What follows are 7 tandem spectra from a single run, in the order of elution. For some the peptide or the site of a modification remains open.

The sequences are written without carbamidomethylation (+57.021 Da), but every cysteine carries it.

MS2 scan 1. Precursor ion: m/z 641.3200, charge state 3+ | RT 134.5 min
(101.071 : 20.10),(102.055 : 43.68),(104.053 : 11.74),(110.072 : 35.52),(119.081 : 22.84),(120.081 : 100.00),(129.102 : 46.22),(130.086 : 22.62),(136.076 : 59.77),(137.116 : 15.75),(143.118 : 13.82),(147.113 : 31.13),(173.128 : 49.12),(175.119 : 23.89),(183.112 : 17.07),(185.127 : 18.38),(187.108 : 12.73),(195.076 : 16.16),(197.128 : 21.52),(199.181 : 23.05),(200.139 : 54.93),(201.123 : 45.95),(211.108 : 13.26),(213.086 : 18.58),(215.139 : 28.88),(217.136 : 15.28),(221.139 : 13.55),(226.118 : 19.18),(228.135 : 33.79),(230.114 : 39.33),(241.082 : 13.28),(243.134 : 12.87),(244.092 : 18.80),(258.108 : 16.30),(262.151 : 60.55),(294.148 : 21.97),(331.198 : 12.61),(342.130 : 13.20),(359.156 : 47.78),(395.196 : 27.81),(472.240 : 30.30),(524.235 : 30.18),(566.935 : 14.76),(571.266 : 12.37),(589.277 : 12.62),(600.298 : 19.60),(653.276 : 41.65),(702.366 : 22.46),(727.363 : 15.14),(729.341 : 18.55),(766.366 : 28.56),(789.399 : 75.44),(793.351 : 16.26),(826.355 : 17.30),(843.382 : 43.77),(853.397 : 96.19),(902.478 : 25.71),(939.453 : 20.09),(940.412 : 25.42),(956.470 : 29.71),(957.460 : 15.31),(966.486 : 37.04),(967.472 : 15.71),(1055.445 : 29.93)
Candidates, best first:
  TQEIQENLLSLEETM[Oxidation]K	very strong, 99%
Explained peaks:
(101.071 : 20.10) [imm. Q],(102.055 : 43.68) [imm. E],(104.053 : 11.74) [imm. M],(110.072 : 35.52) [unknown],(119.081 : 22.84) [unknown],(120.081 : 100.00) [unknown],(129.102 : 46.22) [y1-H2O],(130.086 : 22.62) [y1-NH3],(136.076 : 59.77) [unknown],(137.116 : 15.75) [unknown],(143.118 : 13.82) [unknown],(147.113 : 31.13) [y1],(173.128 : 49.12) [unknown],(175.119 : 23.89) [unknown],(183.112 : 17.07) [unknown],(185.127 : 18.38) [unknown],(187.108 : 12.73) [unknown],(195.076 : 16.16) [unknown],(197.128 : 21.52) [unknown],(199.181 : 23.05) [unknown],(200.139 : 54.93) [unknown],(201.123 : 45.95) [unknown],(211.108 : 13.26) [unknown],(213.086 : 18.58) [b2-NH3],(215.139 : 28.88) [unknown],(217.136 : 15.28) [unknown],(221.139 : 13.55) [unknown],(226.118 : 19.18) [unknown],(228.135 : 33.79) [unknown],(230.114 : 39.33) [b2],(241.082 : 13.28) [unknown],(243.134 : 12.87) [unknown],(244.092 : 18.80) [unknown],(258.108 : 16.30) [unknown],(262.151 : 60.55) [unknown],(294.148 : 21.97) [y2],(331.198 : 12.61) [y3-CH4SO],(342.130 : 13.20) [b3-NH3],(359.156 : 47.78) [b3],(395.196 : 27.81) [y3],(472.240 : 30.30) [b4],(524.235 : 30.18) [y4],(566.935 : 14.76) [unknown],(571.266 : 12.37) [unknown],(589.277 : 12.62) [unknown],(600.298 : 19.60) [b5],(653.276 : 41.65) [y5],(702.366 : 22.46) [y6-CH4SO],(727.363 : 15.14) [unknown],(729.341 : 18.55) [b6],(766.366 : 28.56) [y6],(789.399 : 75.44) [y7-CH4SO],(793.351 : 16.26) [unknown],(826.355 : 17.30) [b7-NH3],(843.382 : 43.77) [b7],(853.397 : 96.19) [y7],(902.478 : 25.71) [y8-CH4SO],(939.453 : 20.09) [unknown],(940.412 : 25.42) [unknown],(956.470 : 29.71) [b8],(957.460 : 15.31) [unknown],(966.486 : 37.04) [y8],(967.472 : 15.71) [unknown],(1055.445 : 29.93) [unknown]

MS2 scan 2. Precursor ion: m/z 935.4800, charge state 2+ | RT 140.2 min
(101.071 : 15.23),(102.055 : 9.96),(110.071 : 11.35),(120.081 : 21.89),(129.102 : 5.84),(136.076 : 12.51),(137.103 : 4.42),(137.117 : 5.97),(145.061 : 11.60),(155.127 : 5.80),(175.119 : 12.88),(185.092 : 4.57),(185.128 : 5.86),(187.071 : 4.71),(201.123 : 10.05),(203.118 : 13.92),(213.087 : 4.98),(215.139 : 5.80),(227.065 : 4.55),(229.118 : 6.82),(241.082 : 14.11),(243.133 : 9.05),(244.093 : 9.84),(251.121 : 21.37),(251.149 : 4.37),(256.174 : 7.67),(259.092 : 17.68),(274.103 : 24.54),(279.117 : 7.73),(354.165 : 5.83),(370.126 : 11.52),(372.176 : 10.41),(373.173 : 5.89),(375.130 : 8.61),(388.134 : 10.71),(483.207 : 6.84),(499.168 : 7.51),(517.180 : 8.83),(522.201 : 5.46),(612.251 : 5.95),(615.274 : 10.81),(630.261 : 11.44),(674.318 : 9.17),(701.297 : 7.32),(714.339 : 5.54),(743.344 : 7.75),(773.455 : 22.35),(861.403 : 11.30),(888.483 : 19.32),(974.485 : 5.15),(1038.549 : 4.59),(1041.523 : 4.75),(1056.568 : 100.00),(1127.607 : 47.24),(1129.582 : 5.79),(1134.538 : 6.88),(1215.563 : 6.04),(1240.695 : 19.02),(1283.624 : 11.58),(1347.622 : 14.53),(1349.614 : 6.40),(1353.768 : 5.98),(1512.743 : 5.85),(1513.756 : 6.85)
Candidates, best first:
  EQ[Deamidated]EELLAPADGTVELVR	very strong, 99%
Explained peaks:
(101.071 : 15.23) [unknown],(102.055 : 9.96) [a1],(110.071 : 11.35) [unknown],(120.081 : 21.89) [unknown],(129.102 : 5.84) [unknown],(136.076 : 12.51) [unknown],(137.103 : 4.42) [unknown],(137.117 : 5.97) [unknown],(145.061 : 11.60) [unknown],(155.127 : 5.80) [unknown],(175.119 : 12.88) [y1],(185.092 : 4.57) [unknown],(185.128 : 5.86) [LA internal],(187.071 : 4.71) [AD internal],(201.123 : 10.05) [TV internal],(203.118 : 13.92) [unknown],(213.087 : 4.98) [unknown],(215.139 : 5.80) [EL-CO internal],(227.065 : 4.55) [unknown],(229.118 : 6.82) [VE internal],(241.082 : 14.11) [b2-H2O],(243.133 : 9.05) [EL internal],(244.093 : 9.84) [ADG internal],(251.121 : 21.37) [unknown],(251.149 : 4.37) [unknown],(256.174 : 7.67) [unknown],(259.092 : 17.68) [b2],(274.103 : 24.54) [DGT internal],(279.117 : 7.73) [unknown],(354.165 : 5.83) [EEL-H2O internal],(370.126 : 11.52) [b3-H2O],(372.176 : 10.41) [EEL internal],(373.173 : 5.89) [DGTV internal],(375.130 : 8.61) [unknown],(388.134 : 10.71) [b3],(483.207 : 6.84) [unknown],(499.168 : 7.51) [b4-H2O],(517.180 : 8.83) [b4],(522.201 : 5.46) [unknown],(612.251 : 5.95) [b5-H2O],(615.274 : 10.81) [unknown],(630.261 : 11.44) [b5],(674.318 : 9.17) [unknown],(701.297 : 7.32) [unknown],(714.339 : 5.54) [unknown],(743.344 : 7.75) [b6],(773.455 : 22.35) [y7],(861.403 : 11.30) [unknown],(888.483 : 19.32) [y8],(974.485 : 5.15) [unknown],(1038.549 : 4.59) [y10-H2O],(1041.523 : 4.75) [unknown],(1056.568 : 100.00) [y10],(1127.607 : 47.24) [y11],(1129.582 : 5.79) [unknown],(1134.538 : 6.88) [unknown],(1215.563 : 6.04) [unknown],(1240.695 : 19.02) [y12],(1283.624 : 11.58) [unknown],(1347.622 : 14.53) [unknown],(1349.614 : 6.40) [unknown],(1353.768 : 5.98) [y13],(1512.743 : 5.85) [unknown],(1513.756 : 6.85) [unknown]

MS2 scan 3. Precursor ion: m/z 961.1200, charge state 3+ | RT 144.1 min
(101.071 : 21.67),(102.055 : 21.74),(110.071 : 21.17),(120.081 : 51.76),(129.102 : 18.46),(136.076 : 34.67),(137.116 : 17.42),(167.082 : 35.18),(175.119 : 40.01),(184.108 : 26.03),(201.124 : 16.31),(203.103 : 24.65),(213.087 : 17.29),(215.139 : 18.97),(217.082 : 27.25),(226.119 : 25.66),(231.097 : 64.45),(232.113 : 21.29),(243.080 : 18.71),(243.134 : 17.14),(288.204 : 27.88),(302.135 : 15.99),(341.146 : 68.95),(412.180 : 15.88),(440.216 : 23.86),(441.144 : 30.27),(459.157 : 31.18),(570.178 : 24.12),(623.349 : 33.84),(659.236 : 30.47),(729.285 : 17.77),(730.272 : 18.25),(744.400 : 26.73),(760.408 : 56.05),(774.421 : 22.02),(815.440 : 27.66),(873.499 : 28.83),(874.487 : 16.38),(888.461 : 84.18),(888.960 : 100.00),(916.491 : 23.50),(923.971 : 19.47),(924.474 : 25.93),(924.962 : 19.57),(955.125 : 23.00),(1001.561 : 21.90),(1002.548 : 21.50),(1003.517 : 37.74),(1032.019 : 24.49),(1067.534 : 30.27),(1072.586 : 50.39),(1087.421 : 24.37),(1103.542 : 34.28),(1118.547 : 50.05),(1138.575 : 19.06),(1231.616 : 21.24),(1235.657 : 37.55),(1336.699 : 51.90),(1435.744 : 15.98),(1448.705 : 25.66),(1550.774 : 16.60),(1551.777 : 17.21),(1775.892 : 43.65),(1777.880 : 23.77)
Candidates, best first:
  QMDTEAAASEAPQDVTYAQLHSFTLR via the M+1 peak	strong, 90%
Explained peaks:
(101.071 : 21.67) [a1],(102.055 : 21.74) [imm. E],(110.071 : 21.17) [imm. H],(120.081 : 51.76) [imm. F],(129.102 : 18.46) [unknown],(136.076 : 34.67) [imm. Y],(137.116 : 17.42) [unknown],(167.082 : 35.18) [unknown],(175.119 : 40.01) [y1],(184.108 : 26.03) [unknown],(201.124 : 16.31) [VT internal],(203.103 : 24.65) [TE-CO internal],(213.087 : 17.29) [TE-H2O internal],(215.139 : 18.97) [TL internal],(217.082 : 27.25) [DT internal],(226.119 : 25.66) [PQ internal],(231.097 : 64.45) [TE internal],(232.113 : 21.29) [a2],(243.080 : 18.71) [b2-NH3],(243.134 : 17.14) [unknown],(288.204 : 27.88) [y2],(302.135 : 15.99) [TEA internal],(341.146 : 68.95) [PQD internal],(412.180 : 15.88) [APQD internal],(440.216 : 23.86) [PQDV internal],(441.144 : 30.27) [unknown],(459.157 : 31.18) [b4-NH3],(570.178 : 24.12) [unknown],(623.349 : 33.84) [y5],(659.236 : 30.47) [b6-NH3],(729.285 : 17.77) [b7-H2O],(730.272 : 18.25) [b7-NH3],(744.400 : 26.73) [unknown],(760.408 : 56.05) [y6],(774.421 : 22.02) [unknown],(815.440 : 27.66) [unknown],(873.499 : 28.83) [y7],(874.487 : 16.38) [unknown],(888.461 : 84.18) [y15^2],(888.960 : 100.00) [y15^2+i],(916.491 : 23.50) [unknown],(923.971 : 19.47) [y16^2],(924.474 : 25.93) [y16^2+i],(924.962 : 19.57) [unknown],(955.125 : 23.00) [precursor-NH3^3],(1001.561 : 21.90) [y8],(1002.548 : 21.50) [unknown],(1003.517 : 37.74) [unknown],(1032.019 : 24.49) [y18^2],(1067.534 : 30.27) [y19^2],(1072.586 : 50.39) [y9],(1087.421 : 24.37) [b11-H2O],(1103.542 : 34.28) [unknown],(1118.547 : 50.05) [unknown],(1138.575 : 19.06) [y21^2],(1231.616 : 21.24) [unknown],(1235.657 : 37.55) [y10],(1336.699 : 51.90) [y11],(1435.744 : 15.98) [y12],(1448.705 : 25.66) [unknown],(1550.774 : 16.60) [y13],(1551.777 : 17.21) [y13+i],(1775.892 : 43.65) [y15],(1777.880 : 23.77) [unknown]

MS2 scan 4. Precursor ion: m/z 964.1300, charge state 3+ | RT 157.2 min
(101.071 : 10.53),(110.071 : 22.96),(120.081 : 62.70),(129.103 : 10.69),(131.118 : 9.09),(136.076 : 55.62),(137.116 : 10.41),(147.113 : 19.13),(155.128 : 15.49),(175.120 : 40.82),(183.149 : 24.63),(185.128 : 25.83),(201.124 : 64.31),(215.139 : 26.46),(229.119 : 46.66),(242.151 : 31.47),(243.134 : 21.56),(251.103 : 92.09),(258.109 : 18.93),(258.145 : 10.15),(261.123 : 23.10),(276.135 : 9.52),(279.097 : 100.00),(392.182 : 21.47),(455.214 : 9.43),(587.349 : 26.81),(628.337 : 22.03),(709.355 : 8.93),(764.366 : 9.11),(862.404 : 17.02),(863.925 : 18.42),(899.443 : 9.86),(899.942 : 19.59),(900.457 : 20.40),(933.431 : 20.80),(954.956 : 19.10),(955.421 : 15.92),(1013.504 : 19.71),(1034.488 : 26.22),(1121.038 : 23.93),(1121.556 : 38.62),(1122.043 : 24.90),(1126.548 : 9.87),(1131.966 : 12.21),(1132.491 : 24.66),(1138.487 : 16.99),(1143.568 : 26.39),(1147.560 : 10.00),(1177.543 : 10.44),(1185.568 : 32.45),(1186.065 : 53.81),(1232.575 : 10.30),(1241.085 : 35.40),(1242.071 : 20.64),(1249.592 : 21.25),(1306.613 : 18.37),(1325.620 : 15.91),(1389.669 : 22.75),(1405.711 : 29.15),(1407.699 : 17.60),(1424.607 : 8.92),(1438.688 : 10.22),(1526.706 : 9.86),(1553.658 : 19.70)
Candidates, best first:
  DYIQESENIASLHNQITACDAVLER via the M+1 peak	weak, 60%
  DYIQESEN[Deamidated]IASLHNQITACDAVLER	very weak, 15%
  DYIQESENIASLHN[Deamidated]QITACDAVLER	very weak, 5%
Explained peaks, assuming the first:
(101.071 : 10.53) [imm. Q],(110.071 : 22.96) [imm. H],(120.081 : 62.70) [unknown],(129.103 : 10.69) [unknown],(131.118 : 9.09) [unknown],(136.076 : 55.62) [imm. Y],(137.116 : 10.41) [unknown],(147.113 : 19.13) [unknown],(155.128 : 15.49) [unknown],(175.120 : 40.82) [y1],(183.149 : 24.63) [unknown],(185.128 : 25.83) [unknown],(201.124 : 64.31) [unknown],(215.139 : 26.46) [unknown],(229.119 : 46.66) [unknown],(242.151 : 31.47) [unknown],(243.134 : 21.56) [unknown],(251.103 : 92.09) [a2],(258.109 : 18.93) [unknown],(258.145 : 10.15) [unknown],(261.123 : 23.10) [unknown],(276.135 : 9.52) [unknown],(279.097 : 100.00) [b2],(392.182 : 21.47) [b3],(455.214 : 9.43) [unknown],(587.349 : 26.81) [y5],(628.337 : 22.03) [unknown],(709.355 : 8.93) [unknown],(764.366 : 9.11) [unknown],(862.404 : 17.02) [y7],(863.925 : 18.42) [y15^2],(899.443 : 9.86) [y16^2],(899.942 : 19.59) [y16^2+i],(900.457 : 20.40) [unknown],(933.431 : 20.80) [y8],(954.956 : 19.10) [unknown],(955.421 : 15.92) [unknown],(1013.504 : 19.71) [unknown],(1034.488 : 26.22) [y9],(1121.038 : 23.93) [y20^2],(1121.556 : 38.62) [unknown],(1122.043 : 24.90) [unknown],(1126.548 : 9.87) [unknown],(1131.966 : 12.21) [unknown],(1132.491 : 24.66) [unknown],(1138.487 : 16.99) [unknown],(1143.568 : 26.39) [unknown],(1147.560 : 10.00) [y10],(1177.543 : 10.44) [unknown],(1185.568 : 32.45) [y21^2],(1186.065 : 53.81) [y21^2+i],(1232.575 : 10.30) [unknown],(1241.085 : 35.40) [y22-NH3^2],(1242.071 : 20.64) [unknown],(1249.592 : 21.25) [y22^2],(1306.613 : 18.37) [unknown],(1325.620 : 15.91) [unknown],(1389.669 : 22.75) [y12],(1405.711 : 29.15) [unknown],(1407.699 : 17.60) [unknown],(1424.607 : 8.92) [unknown],(1438.688 : 10.22) [unknown],(1526.706 : 9.86) [unknown],(1553.658 : 19.70) [unknown]

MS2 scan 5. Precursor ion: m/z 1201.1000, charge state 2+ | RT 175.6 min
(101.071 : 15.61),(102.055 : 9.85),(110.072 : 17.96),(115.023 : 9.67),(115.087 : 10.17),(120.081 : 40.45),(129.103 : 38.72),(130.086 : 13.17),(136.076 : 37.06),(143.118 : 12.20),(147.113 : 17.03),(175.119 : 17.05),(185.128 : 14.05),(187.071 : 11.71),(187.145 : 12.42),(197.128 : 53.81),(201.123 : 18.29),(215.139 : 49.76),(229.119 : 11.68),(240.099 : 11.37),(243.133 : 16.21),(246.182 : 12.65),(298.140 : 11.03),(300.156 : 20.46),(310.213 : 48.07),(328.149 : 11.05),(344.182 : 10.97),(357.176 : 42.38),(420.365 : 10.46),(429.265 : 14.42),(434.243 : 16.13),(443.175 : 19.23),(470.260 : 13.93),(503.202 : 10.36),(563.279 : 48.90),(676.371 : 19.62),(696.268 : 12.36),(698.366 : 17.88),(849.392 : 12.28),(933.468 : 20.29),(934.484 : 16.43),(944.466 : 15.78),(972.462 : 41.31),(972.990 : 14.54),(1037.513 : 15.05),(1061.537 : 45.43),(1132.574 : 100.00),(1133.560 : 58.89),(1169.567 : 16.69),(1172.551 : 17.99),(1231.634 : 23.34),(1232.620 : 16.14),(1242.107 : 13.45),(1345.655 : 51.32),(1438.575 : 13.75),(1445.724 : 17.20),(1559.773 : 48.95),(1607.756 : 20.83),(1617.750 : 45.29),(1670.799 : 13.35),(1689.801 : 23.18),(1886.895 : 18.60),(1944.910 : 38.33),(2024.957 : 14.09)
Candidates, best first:
  ITLEGPTEDVNVAQEQIEGMVK via the M+1 peak	weak, 60%
  ITLEGPTEDVN[Deamidated]VAQEQIEGMVK	very weak, 20%
  ITLEGPTEDVNVAQ[Deamidated]EQIEGMVK	very weak, 5%
Explained peaks, assuming the first:
(101.071 : 15.61) [imm. Q],(102.055 : 9.85) [imm. E],(110.072 : 17.96) [unknown],(115.023 : 9.67) [unknown],(115.087 : 10.17) [unknown],(120.081 : 40.45) [unknown],(129.103 : 38.72) [y1-H2O],(130.086 : 13.17) [y1-NH3],(136.076 : 37.06) [unknown],(143.118 : 12.20) [unknown],(147.113 : 17.03) [y1],(175.119 : 17.05) [unknown],(185.128 : 14.05) [unknown],(187.071 : 11.71) [EG internal],(187.145 : 12.42) [a2],(197.128 : 53.81) [b2-H2O],(201.123 : 18.29) [unknown],(215.139 : 49.76) [b2],(229.119 : 11.68) [unknown],(240.099 : 11.37) [unknown],(243.133 : 16.21) [LE internal],(246.182 : 12.65) [y2],(298.140 : 11.03) [unknown],(300.156 : 20.46) [LEG internal],(310.213 : 48.07) [b3-H2O],(328.149 : 11.05) [PTE internal],(344.182 : 10.97) [TLE internal],(357.176 : 42.38) [unknown],(420.365 : 10.46) [unknown],(429.265 : 14.42) [unknown],(434.243 : 16.13) [y4],(443.175 : 19.23) [PTED internal],(470.260 : 13.93) [unknown],(503.202 : 10.36) [unknown],(563.279 : 48.90) [y5],(676.371 : 19.62) [y6],(696.268 : 12.36) [unknown],(698.366 : 17.88) [unknown],(849.392 : 12.28) [unknown],(933.468 : 20.29) [y8],(934.484 : 16.43) [unknown],(944.466 : 15.78) [unknown],(972.462 : 41.31) [y18^2],(972.990 : 14.54) [unknown],(1037.513 : 15.05) [b10-H2O],(1061.537 : 45.43) [y9],(1132.574 : 100.00) [y10],(1133.560 : 58.89) [unknown],(1169.567 : 16.69) [b11],(1172.551 : 17.99) [unknown],(1231.634 : 23.34) [y11],(1232.620 : 16.14) [unknown],(1242.107 : 13.45) [unknown],(1345.655 : 51.32) [y12],(1438.575 : 13.75) [unknown],(1445.724 : 17.20) [unknown],(1559.773 : 48.95) [y14],(1607.756 : 20.83) [unknown],(1617.750 : 45.29) [unknown],(1670.799 : 13.35) [y15-H2O],(1689.801 : 23.18) [unknown],(1886.895 : 18.60) [y17],(1944.910 : 38.33) [unknown],(2024.957 : 14.09) [unknown]

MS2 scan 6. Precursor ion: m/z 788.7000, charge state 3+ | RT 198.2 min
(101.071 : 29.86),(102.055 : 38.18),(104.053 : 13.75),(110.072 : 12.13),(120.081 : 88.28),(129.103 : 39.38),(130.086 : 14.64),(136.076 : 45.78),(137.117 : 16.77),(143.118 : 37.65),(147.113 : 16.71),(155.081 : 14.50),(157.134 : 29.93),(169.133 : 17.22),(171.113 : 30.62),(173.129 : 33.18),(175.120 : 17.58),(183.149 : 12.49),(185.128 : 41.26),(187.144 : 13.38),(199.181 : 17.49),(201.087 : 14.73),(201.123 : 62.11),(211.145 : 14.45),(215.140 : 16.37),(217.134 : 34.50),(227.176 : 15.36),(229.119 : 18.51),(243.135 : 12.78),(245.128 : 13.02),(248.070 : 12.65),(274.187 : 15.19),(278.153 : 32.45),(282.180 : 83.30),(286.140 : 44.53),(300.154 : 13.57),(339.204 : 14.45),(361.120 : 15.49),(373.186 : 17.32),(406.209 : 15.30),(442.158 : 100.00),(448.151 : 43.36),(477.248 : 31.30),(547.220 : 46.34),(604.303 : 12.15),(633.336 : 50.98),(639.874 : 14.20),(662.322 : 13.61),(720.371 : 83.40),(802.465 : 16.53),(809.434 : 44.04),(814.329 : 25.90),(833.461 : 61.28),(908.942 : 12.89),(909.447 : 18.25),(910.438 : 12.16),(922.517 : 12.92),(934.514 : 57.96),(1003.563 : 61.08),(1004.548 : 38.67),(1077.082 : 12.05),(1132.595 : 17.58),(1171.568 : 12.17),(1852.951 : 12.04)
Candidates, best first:
  VSCEAPGDGDPFQ[Deamidated]GLLSGVAQMK	strong, 85%
Explained peaks:
(101.071 : 29.86) [imm. Q],(102.055 : 38.18) [imm. E],(104.053 : 13.75) [imm. M],(110.072 : 12.13) [unknown],(120.081 : 88.28) [imm. F],(129.103 : 39.38) [y1-H2O],(130.086 : 14.64) [y1-NH3],(136.076 : 45.78) [unknown],(137.117 : 16.77) [unknown],(143.118 : 37.65) [unknown],(147.113 : 16.71) [y1],(155.081 : 14.50) [unknown],(157.134 : 29.93) [unknown],(169.133 : 17.22) [unknown],(171.113 : 30.62) [unknown],(173.129 : 33.18) [unknown],(175.120 : 17.58) [unknown],(183.149 : 12.49) [unknown],(185.128 : 41.26) [unknown],(187.144 : 13.38) [unknown],(199.181 : 17.49) [unknown],(201.087 : 14.73) [unknown],(201.123 : 62.11) [unknown],(211.145 : 14.45) [unknown],(215.140 : 16.37) [unknown],(217.134 : 34.50) [unknown],(227.176 : 15.36) [unknown],(229.119 : 18.51) [unknown],(243.135 : 12.78) [unknown],(245.128 : 13.02) [unknown],(248.070 : 12.65) [unknown],(274.187 : 15.19) [unknown],(278.153 : 32.45) [y2],(282.180 : 83.30) [unknown],(286.140 : 44.53) [unknown],(300.154 : 13.57) [Q[Deamidated]GL internal],(339.204 : 14.45) [unknown],(361.120 : 15.49) [CEA internal],(373.186 : 17.32) [unknown],(406.209 : 15.30) [y3],(442.158 : 100.00) [PGDGD internal],(448.151 : 43.36) [SCEA internal],(477.248 : 31.30) [y4],(547.220 : 46.34) [b5],(604.303 : 12.15) [unknown],(633.336 : 50.98) [y6],(639.874 : 14.20) [unknown],(662.322 : 13.61) [unknown],(720.371 : 83.40) [y7],(802.465 : 16.53) [unknown],(809.434 : 44.04) [unknown],(814.329 : 25.90) [unknown],(833.461 : 61.28) [y8],(908.942 : 12.89) [unknown],(909.447 : 18.25) [y18^2],(910.438 : 12.16) [unknown],(922.517 : 12.92) [unknown],(934.514 : 57.96) [unknown],(1003.563 : 61.08) [y10],(1004.548 : 38.67) [unknown],(1077.082 : 12.05) [unknown],(1132.595 : 17.58) [y11],(1171.568 : 12.17) [unknown],(1852.951 : 12.04) [unknown]

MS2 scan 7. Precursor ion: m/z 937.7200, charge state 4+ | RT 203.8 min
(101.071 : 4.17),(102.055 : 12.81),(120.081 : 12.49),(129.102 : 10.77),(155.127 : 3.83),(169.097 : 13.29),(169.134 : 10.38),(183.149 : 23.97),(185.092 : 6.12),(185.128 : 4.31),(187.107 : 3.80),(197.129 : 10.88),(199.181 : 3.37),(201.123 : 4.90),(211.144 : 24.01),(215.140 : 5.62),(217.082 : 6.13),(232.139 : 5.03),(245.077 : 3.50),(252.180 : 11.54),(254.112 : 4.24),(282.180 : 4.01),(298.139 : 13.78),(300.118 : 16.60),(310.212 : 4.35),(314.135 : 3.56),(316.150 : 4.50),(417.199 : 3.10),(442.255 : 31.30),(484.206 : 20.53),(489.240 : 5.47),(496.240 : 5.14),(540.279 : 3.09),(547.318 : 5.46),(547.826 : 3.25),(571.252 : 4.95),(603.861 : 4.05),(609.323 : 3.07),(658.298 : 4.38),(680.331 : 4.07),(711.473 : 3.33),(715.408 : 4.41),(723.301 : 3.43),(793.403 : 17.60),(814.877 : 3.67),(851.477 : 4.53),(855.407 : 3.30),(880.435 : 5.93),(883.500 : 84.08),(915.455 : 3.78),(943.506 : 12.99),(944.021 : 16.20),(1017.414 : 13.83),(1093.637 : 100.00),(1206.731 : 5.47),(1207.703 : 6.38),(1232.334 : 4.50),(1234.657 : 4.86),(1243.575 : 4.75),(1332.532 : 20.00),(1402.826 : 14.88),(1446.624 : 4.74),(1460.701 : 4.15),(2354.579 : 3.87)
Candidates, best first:
  VSEPGTSSQQSDEILSESPSPSDPVLPLPALIQEGR via the M+1 peak	weak, 55%
  VSEPGTSSQQ[Deamidated]SDEILSESPSPSDPVLPLPALIQEGR	very weak, 15%
  VSEPGTSSQ[Deamidated]QSDEILSESPSPSDPVLPLPALIQEGR	very weak, 15%
Explained peaks, assuming the first:
(101.071 : 4.17) [imm. Q],(102.055 : 12.81) [imm. E],(120.081 : 12.49) [unknown],(129.102 : 10.77) [unknown],(155.127 : 3.83) [unknown],(169.097 : 13.29) [b2-H2O],(169.134 : 10.38) [PV-CO internal],(183.149 : 23.97) [LP-CO internal],(185.092 : 6.12) [SP internal],(185.128 : 4.31) [AL internal],(187.107 : 3.80) [b2],(197.129 : 10.88) [PV internal],(199.181 : 3.37) [unknown],(201.123 : 4.90) [LS internal],(211.144 : 24.01) [LP internal],(215.140 : 5.62) [unknown],(217.082 : 6.13) [SE internal],(232.139 : 5.03) [y2],(245.077 : 3.50) [DE internal],(252.180 : 11.54) [unknown],(254.112 : 4.24) [unknown],(282.180 : 4.01) [LPA internal],(298.139 : 13.78) [b3-H2O],(300.118 : 16.60) [PSD internal],(310.212 : 4.35) [PVL internal],(314.135 : 3.56) [SEP internal],(316.150 : 4.50) [b3],(417.199 : 3.10) [LSES internal],(442.255 : 31.30) [y8^2],(484.206 : 20.53) [unknown],(489.240 : 5.47) [y4],(496.240 : 5.14) [PSDPV internal],(540.279 : 3.09) [unknown],(547.318 : 5.46) [y10^2],(547.826 : 3.25) [unknown],(571.252 : 4.95) [unknown],(603.861 : 4.05) [y11^2],(609.323 : 3.07) [PSDPVL internal],(658.298 : 4.38) [b7],(680.331 : 4.07) [unknown],(711.473 : 3.33) [unknown],(715.408 : 4.41) [y6],(723.301 : 3.43) [unknown],(793.403 : 17.60) [unknown],(814.877 : 3.67) [unknown],(851.477 : 4.53) [y16^2],(855.407 : 3.30) [unknown],(880.435 : 5.93) [unknown],(883.500 : 84.08) [y8],(915.455 : 3.78) [unknown],(943.506 : 12.99) [y18^2],(944.021 : 16.20) [unknown],(1017.414 : 13.83) [unknown],(1093.637 : 100.00) [y10],(1206.731 : 5.47) [y11],(1207.703 : 6.38) [unknown],(1232.334 : 4.50) [unknown],(1234.657 : 4.86) [unknown],(1243.575 : 4.75) [unknown],(1332.532 : 20.00) [b13],(1402.826 : 14.88) [y13],(1446.624 : 4.74) [unknown],(1460.701 : 4.15) [unknown],(2354.579 : 3.87) [unknown]

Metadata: The biological source of the sample is Homo sapiens. Conditions of this sample: material: formalin-fixed paraffin-embedded tumor tissue; clinical group: diffuse large B-cell lymphoma; mixed: patient tumor and super-SILAC cell line standard; extract: tryptic peptides, strong anion exchange fractionation. Digestion was done with trypsin. Ion dissociation was performed by HCD.